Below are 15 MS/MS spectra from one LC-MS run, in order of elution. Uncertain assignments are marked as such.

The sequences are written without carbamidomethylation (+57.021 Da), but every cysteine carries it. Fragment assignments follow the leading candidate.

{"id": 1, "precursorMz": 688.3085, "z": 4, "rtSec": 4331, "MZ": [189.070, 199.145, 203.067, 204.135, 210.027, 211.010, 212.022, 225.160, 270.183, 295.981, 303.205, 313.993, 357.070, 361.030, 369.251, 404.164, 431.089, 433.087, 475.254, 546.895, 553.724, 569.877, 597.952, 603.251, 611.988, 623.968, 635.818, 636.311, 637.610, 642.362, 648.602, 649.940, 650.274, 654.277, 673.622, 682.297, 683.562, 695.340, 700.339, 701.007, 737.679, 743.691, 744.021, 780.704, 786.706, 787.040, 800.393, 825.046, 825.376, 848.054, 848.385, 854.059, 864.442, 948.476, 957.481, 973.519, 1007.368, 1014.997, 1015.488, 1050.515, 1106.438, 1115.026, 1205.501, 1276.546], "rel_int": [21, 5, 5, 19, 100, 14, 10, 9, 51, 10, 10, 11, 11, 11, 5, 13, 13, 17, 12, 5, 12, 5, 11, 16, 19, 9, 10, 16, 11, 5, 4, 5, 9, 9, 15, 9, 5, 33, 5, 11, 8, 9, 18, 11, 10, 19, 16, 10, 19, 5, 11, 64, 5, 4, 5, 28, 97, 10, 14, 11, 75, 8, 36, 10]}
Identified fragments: 635.818 = y11++; 700.339 = y12++; 800.393 = y14++; 864.442 = y15++; 957.481 = y17++; 1014.997 = y18++; 1050.515 = y19++; 1115.026 = y20++; 743.691 = y20+++; 786.706 = y21+++; 825.046 = y22+++; 854.059 = y23+++; 189.070 = b2; 948.476 = y17-H2O++; 683.562 = parent-NH3++++; 744.021 = y20+++ isotope; 787.040 = y21+++ isotope; 825.376 = y22+++ isotope
Best hit: GMSDEEADDAKTVEHRNDEAVNSTK with an M+2 precursor 0.90
Modified residues: none; Formula: C108H174N34O48S

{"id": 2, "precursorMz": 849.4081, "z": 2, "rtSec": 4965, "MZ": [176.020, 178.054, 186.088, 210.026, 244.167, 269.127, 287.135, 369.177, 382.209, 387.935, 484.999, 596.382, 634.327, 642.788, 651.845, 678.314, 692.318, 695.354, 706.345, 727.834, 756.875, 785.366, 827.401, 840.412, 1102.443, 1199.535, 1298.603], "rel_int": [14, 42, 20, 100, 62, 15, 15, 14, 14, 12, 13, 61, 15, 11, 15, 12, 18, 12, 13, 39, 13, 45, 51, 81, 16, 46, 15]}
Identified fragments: 244.167 = y2; 596.382 = y6; 1199.535 = y11; 1298.603 = y12; 706.345 = y13++; 756.875 = y14++; 186.088 = b2; 287.135 = b3; 1102.443 = b10; 269.127 = b3-H2O; 382.209 = b4-H2O; 840.412 = parent-H2O++
Best hit: GQTLVAYSEDPIAAPK with a calcium ion in place of two protons (+37.947 Da) (unlocalised) 0.40

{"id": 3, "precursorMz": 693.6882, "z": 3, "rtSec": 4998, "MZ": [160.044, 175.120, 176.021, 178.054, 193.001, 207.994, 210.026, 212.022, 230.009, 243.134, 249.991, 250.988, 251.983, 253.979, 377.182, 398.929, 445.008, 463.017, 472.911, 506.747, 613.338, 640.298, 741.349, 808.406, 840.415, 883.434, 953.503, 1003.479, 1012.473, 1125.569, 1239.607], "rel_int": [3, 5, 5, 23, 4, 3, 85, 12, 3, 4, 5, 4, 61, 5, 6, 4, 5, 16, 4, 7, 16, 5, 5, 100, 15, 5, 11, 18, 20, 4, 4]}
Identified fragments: 640.298 = y6; 741.349 = y7; 840.415 = y8; 953.503 = y9; 243.134 = b2; 883.434 = b8; 1012.473 = b9; 506.747 = b9++; 1125.569 = b10
Best hit: IERDPSNAEILVTESGGYK with an M+1 precursor 0.90
Modified residues: none; Formula: C89H144N24O33

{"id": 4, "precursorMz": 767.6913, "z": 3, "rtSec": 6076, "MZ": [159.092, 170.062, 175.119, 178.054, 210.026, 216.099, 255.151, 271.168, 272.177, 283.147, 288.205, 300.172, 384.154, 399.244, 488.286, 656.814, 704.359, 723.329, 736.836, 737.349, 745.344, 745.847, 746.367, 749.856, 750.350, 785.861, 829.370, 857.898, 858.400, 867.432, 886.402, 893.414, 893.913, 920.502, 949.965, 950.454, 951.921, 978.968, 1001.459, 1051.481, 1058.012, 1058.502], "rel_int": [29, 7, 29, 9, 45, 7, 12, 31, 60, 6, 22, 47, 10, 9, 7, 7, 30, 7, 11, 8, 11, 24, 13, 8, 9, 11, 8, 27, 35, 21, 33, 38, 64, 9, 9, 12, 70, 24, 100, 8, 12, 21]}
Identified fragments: -
Best hit: no peptide assigned

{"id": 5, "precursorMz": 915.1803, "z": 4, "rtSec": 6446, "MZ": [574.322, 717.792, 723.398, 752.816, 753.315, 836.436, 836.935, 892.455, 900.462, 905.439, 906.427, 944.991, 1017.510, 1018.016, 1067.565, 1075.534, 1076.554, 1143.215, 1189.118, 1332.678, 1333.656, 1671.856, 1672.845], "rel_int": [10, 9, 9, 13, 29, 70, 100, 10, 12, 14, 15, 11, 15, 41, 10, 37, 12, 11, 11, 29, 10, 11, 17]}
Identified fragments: 574.322 = y5; 905.439 = y8; 1075.534 = y10; 1332.678 = y13; 723.398 = y14++; 1671.856 = y16; 836.436 = y16++; 900.462 = y17++; 1017.510 = y19++; 717.792 = b13-NH3++; 752.816 = b14-H2O++; 753.315 = b14-NH3++; 836.935 = y16++ isotope; 1018.016 = y19++ isotope; 1672.845 = y16 isotope
Best hit: NNPTEPDHDCVATAVFSQPEIGTVGLSEDEAAKR with an M+3 precursor 0.35; or NN[Deamidated]PTEPDHDCVATAVFSQPEIGTVGLSEDEAAKR with an M+2 precursor 0.10; or N[Deamidated]NPTEPDHDCVATAVFSQPEIGTVGLSEDEAAKR with an M+2 precursor 0.10

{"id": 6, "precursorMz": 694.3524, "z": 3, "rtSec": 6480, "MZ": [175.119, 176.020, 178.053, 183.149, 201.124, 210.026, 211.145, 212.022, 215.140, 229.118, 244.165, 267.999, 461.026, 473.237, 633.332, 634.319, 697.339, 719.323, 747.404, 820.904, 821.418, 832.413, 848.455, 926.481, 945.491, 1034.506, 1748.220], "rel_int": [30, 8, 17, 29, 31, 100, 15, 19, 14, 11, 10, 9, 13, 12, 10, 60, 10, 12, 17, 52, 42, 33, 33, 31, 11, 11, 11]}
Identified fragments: 175.119 = y1; 634.319 = y6; 747.404 = y7; 848.455 = y8; 1034.506 = y10; 719.323 = b6; 832.413 = b7; 945.491 = b8
Best hit: KQAMEMLLTGETIDATTAR with an M+1 precursor 0.90
Modified residues: none; Formula: C86H150N24O31S2

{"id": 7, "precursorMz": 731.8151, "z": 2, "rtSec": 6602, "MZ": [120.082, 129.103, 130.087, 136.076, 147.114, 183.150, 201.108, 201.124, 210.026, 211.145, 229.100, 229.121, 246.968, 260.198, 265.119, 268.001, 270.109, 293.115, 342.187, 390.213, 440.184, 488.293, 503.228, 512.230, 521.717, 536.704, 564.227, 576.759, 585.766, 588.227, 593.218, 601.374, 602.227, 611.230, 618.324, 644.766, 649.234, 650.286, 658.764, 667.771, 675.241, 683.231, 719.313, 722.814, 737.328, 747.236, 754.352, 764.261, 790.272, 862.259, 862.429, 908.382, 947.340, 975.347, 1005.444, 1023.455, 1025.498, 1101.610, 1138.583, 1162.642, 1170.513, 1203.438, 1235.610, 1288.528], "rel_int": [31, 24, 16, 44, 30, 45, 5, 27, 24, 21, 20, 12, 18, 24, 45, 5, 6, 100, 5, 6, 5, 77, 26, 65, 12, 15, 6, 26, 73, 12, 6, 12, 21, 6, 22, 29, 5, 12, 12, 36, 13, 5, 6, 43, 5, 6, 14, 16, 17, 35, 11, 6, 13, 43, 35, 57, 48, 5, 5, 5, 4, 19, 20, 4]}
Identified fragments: 147.114 = y1; 260.198 = y2; 488.293 = y4; 601.374 = y5; 754.352 = y6; 1023.455 = y9; 512.230 = y9++; 1170.513 = y10; 585.766 = y10++; 650.286 = y11++; 293.115 = b2; 440.184 = b3; 862.259 = b7; 975.347 = b8; 1203.438 = b10; 129.103 = y1-H2O; 130.087 = y1-NH3; 737.328 = y6-NH3; 908.382 = y8-H2O; 1005.444 = y9-H2O; 503.228 = y9-H2O++; 576.759 = y10-H2O++; 265.119 = a2; 722.814 = parent-H2O++; 183.150 = int. IP-CO; 201.108 = int. PM-CO; 211.145 = int. IP; 229.100 = int. PM; 270.109 = int. PGD; 342.187 = int. IPM; 120.082 = imm(F); 136.076 = imm(Y)
Best hit: YEFPGDDIPMIK, carrying a calcium ion in place of two protons (+37.947 Da) at an undetermined site 0.90

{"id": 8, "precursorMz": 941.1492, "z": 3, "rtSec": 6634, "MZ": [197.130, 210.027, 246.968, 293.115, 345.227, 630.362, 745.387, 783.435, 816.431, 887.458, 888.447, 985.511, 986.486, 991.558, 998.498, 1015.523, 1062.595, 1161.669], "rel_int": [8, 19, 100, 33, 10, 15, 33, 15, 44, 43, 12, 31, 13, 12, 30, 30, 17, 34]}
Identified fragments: 345.227 = y3; 630.362 = y6; 745.387 = y7; 816.431 = y8; 887.458 = y9; 1015.523 = y10; 991.558 = b10; 1062.595 = b11; 1161.669 = b12; 998.498 = y10-NH3
Best hit: LLAADGHTIVAVSDSEGAVQAAN[Deamidated]GLDLGR 0.90
Modified residues: deamidation on N23; Formula: C119H197N35O44

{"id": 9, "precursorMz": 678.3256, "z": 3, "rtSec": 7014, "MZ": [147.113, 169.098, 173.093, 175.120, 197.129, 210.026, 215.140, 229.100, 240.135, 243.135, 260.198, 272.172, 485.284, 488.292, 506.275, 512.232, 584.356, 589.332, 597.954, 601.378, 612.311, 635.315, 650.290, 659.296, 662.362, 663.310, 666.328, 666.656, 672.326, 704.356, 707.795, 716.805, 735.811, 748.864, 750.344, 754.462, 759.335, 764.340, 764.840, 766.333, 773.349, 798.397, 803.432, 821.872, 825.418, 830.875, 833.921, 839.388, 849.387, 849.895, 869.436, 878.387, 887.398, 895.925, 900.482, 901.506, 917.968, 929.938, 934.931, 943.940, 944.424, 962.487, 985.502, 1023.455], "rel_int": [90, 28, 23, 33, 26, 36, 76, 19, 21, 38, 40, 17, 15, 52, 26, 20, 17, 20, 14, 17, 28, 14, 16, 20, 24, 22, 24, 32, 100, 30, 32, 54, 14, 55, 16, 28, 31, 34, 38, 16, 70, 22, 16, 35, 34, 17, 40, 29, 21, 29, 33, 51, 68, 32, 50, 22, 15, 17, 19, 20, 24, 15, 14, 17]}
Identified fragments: 147.113 = y1; 260.198 = y2; 488.292 = y4; 601.378 = y5; 985.502 = y9; 650.290 = y11++; 839.388 = y14++; 895.925 = y15++; 635.315 = y16+++; 243.135 = b2; 659.296 = b11++; 716.805 = b12++; 773.349 = b13++; 821.872 = b14++; 887.398 = b15++; 943.940 = b16++; 584.356 = y5-NH3; 830.875 = y14-NH3++; 707.795 = b12-H2O++; 764.340 = b13-H2O++; 764.840 = b13-NH3++; 878.387 = b15-H2O++; 934.931 = b16-H2O++; 215.140 = a2; 672.326 = parent-H2O+++; 229.100 = int. PM
Best hit: ELLSKYEFPGDDIPMIK + a calcium ion in place of two protons (+37.947 Da) (site open) 0.90

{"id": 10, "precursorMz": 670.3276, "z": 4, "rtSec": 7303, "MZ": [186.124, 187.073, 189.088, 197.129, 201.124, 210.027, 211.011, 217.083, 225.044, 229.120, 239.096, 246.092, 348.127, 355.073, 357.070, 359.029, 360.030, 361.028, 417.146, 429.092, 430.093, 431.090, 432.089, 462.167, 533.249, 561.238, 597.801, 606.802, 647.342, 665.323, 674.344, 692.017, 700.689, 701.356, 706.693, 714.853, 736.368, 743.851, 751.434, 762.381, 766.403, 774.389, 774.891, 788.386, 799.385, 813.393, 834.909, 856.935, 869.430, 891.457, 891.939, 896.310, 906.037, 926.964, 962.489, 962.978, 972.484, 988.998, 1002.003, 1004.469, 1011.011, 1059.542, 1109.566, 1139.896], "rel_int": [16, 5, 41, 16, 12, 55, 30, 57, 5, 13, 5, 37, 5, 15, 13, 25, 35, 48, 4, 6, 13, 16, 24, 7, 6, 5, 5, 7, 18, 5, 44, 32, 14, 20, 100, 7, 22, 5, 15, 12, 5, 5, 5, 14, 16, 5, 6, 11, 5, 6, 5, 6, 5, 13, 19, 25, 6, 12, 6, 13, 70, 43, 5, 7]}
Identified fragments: 647.342 = y5; 799.385 = y14++; 834.909 = y15++; 891.457 = y16++; 926.964 = y17++; 962.489 = y18++; 1011.011 = y19++; 1059.542 = y20++; 217.083 = b2; 348.127 = b3; 462.167 = b4; 561.238 = b5; 1002.003 = y19-H2O++; 189.088 = a2
Best hit: SEMNVPPAAIAPLVFVGANDETLER with a potassium ion in place of a proton (+37.956 Da) (unlocalised) 0.40

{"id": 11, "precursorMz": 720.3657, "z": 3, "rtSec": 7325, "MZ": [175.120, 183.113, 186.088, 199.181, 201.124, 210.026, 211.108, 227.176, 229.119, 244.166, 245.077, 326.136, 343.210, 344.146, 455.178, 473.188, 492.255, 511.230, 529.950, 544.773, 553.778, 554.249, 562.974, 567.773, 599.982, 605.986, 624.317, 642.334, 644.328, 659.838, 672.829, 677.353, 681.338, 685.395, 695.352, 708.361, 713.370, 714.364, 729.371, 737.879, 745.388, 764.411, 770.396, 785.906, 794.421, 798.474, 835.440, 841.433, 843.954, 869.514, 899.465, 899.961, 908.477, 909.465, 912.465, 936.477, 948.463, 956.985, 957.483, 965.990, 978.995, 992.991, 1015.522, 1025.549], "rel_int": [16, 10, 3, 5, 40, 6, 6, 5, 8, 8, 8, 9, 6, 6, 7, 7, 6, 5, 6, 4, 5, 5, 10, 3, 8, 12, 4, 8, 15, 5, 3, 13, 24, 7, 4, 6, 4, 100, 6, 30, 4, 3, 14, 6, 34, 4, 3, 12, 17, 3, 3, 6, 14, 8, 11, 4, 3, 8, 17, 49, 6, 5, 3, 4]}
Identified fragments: -
Best hit: unidentified

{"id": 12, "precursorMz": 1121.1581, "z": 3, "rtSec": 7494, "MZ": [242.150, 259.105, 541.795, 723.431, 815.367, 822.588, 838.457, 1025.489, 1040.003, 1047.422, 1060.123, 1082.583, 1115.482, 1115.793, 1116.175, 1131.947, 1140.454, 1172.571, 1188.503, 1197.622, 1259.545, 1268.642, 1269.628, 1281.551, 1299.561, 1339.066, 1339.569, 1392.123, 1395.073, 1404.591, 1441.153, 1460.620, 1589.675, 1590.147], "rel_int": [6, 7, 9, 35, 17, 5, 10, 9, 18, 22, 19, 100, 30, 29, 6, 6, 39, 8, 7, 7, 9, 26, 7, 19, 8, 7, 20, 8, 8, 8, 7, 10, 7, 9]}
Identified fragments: 723.431 = y6; 838.457 = y7; 1082.583 = y9; 541.795 = y9++; 1197.622 = y10; 1268.642 = y11; 1188.503 = y21++; 1281.551 = y22++; 1339.066 = y23++; 242.150 = b3; 1404.591 = y12-NH3; 1395.073 = y24-NH3++; 1115.482 = parent-NH3+++; 259.105 = int. GSN; 1339.569 = y23++ isotope
Best hit: ALGSNLEDWSGMGTAWTYDADPFDQHVAIR with a potassium ion in place of a proton (+37.956 Da); the site is not settled 0.40

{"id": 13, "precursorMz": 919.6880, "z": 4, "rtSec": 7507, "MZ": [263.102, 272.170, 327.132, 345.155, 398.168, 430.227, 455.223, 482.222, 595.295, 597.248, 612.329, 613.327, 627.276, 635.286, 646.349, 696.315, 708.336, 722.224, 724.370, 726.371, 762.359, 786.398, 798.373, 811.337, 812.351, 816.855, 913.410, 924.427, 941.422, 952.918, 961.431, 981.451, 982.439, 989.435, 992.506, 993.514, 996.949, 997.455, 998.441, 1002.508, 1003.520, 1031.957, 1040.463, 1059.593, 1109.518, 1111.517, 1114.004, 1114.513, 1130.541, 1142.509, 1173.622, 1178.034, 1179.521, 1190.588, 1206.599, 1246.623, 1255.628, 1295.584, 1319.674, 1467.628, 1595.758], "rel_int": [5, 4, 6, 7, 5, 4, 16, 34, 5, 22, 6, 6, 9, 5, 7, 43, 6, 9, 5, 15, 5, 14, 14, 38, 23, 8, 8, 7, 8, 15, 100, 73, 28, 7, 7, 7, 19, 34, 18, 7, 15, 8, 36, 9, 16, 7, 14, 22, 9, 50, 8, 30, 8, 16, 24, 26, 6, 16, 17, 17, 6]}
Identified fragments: 482.222 = y3; 597.248 = y4; 696.315 = y5; 811.337 = y6; 924.427 = y7; 981.451 = y8; 1109.518 = y9; 1295.584 = y10; 1467.628 = y12; 1595.758 = y13; 798.373 = y13++; 961.431 = y16++; 996.949 = y17++; 1040.463 = y18++; 1114.004 = y19++; 1142.509 = y20++; 1178.034 = y21++; 1206.599 = b12; 1319.674 = b13; 724.370 = b15++; 952.918 = y16-NH3++; 1031.957 = y18-NH3++; 595.295 = b12-NH3++; 263.102 = int. DF; 327.132 = int. PND; 398.168 = int. APND; 455.223 = int. PNDK; 627.276 = int. PNDKGD; 997.455 = y17++ isotope; 1114.513 = y19++ isotope
Best hit: AKGFLQCGVSTGLAGFSAPNDKGDWQGLDVDFCR with an M+2 precursor 0.99
Modified residues: only the fixed ones; Formula: C160H241N45O51S2

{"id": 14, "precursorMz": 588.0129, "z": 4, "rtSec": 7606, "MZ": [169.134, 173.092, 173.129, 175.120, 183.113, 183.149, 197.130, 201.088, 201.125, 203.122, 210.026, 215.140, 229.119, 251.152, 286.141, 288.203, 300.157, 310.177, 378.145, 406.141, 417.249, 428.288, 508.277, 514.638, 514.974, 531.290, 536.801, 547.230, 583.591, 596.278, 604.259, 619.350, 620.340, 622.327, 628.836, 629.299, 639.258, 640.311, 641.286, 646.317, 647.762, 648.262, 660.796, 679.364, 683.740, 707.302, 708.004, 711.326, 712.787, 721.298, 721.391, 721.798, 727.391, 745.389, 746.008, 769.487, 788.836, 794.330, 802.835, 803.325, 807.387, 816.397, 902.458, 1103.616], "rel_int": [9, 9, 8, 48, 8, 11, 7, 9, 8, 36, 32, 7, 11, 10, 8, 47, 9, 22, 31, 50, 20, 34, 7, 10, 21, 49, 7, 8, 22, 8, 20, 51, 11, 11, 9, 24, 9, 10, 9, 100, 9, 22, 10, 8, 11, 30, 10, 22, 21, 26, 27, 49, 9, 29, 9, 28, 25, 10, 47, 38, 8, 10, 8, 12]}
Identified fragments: 175.120 = y1; 288.203 = y2; 417.249 = y3; 531.290 = y4; 646.317 = y5; 745.389 = y6; 647.762 = b10++; 721.298 = b11++; 802.835 = b12++; 629.299 = y5-NH3; 639.258 = b10-NH3++; 712.787 = b11-NH3++
Best hit: NSLNPKDWWDFYVDNEIR with a calcium ion in place of two protons (+37.947 Da); the site is not settled 0.40

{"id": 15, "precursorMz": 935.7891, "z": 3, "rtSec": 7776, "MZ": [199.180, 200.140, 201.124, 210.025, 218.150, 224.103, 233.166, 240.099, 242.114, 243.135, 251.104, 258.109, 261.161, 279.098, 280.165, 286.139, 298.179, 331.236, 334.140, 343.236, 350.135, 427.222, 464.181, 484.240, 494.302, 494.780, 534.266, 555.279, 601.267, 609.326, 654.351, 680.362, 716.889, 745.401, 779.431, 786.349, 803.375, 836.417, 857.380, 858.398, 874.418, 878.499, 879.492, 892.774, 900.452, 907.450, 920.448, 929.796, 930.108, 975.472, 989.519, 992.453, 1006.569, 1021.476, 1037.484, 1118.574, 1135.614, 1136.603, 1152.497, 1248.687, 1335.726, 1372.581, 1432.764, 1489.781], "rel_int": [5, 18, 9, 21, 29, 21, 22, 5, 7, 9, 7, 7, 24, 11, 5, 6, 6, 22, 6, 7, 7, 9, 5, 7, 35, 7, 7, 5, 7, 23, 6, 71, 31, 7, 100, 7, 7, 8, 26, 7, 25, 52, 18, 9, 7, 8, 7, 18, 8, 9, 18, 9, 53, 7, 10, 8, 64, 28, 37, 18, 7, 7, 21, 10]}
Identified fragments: 218.150 = y2; 331.236 = y3; 494.302 = y4; 609.326 = y5; 680.362 = y6; 779.431 = y7; 878.499 = y8; 1006.569 = y9; 1135.614 = y10; 1248.687 = y11; 1335.726 = y12; 1432.764 = y13; 716.889 = y13++; 1489.781 = y14; 745.401 = y14++; 261.161 = b2; 803.375 = b8; 874.418 = b9; 1037.484 = b10; 1152.497 = b11; 1372.581 = b13; 200.140 = y2-H2O; 201.124 = y2-NH3; 989.519 = y9-NH3; 494.780 = y9-H2O++; 1118.574 = y10-NH3; 601.267 = b6-NH3; 786.349 = b8-NH3; 857.380 = b9-NH3; 233.166 = a2; 224.103 = int. GPS-H2O; 240.099 = int. EQ-H2O; 242.114 = int. GPS; 243.135 = int. LE; 251.104 = int. YD-CO; 258.109 = int. EQ; 279.098 = int. YD; 280.165 = int. PSL-H2O; 286.139 = int. VAD; 298.179 = int. PSL; 334.140 = int. FAD; 350.135 = int. AYD; 427.222 = int. PSLE; 464.181 = int. NAYD; 555.279 = int. PSLEQ; 654.351 = int. PSLEQV
Best hit: LFADNGANAYDYGPSLEQVVADYLAK with an M+1 precursor 0.99
Modified residues: none; Formula: C127H186N30O42

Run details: Cleavage enzyme: trypsin. Acquisition was done on Q Exactive.